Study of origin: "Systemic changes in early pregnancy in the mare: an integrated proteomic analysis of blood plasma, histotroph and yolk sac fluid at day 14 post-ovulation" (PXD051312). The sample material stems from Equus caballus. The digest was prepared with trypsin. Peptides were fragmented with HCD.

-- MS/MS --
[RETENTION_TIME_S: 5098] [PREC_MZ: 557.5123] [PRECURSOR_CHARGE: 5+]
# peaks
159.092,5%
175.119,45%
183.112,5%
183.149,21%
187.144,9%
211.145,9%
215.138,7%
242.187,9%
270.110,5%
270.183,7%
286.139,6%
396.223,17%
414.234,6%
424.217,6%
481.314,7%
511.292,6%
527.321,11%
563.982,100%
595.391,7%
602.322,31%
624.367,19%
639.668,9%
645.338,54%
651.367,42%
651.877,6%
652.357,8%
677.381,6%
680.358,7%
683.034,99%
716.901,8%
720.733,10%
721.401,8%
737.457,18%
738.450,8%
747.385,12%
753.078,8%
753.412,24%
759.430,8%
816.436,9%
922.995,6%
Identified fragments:
- y1, 175.119
- y5, 651.367
- y12(2+), 716.901
- y14(3+), 563.982
- y15(3+), 602.322
- y16(3+), 645.338
- y17(3+), 683.034
- y18(3+), 720.733
- y19(3+), 753.078
- b2, 242.187
- b5, 527.321
- b6, 624.367
- b7, 737.457
- int(PL-CO), 183.149
- int(PL), 211.145
- int(GDP), 270.110
- int(IGD), 286.139
- int(KIGD), 414.234
Suggested sequence: IKIGDPLLEDTRMGPLINRPHLER (prob. 90%)
Modified residues: none | Matched intensity: 73% | Cleavages seen: 10 of 23 | Neutral mass: 2782.525 Da | Order not fixed by the main ion series: I1-K2, I3-D5, T11-R12, M13-R19, P20-E23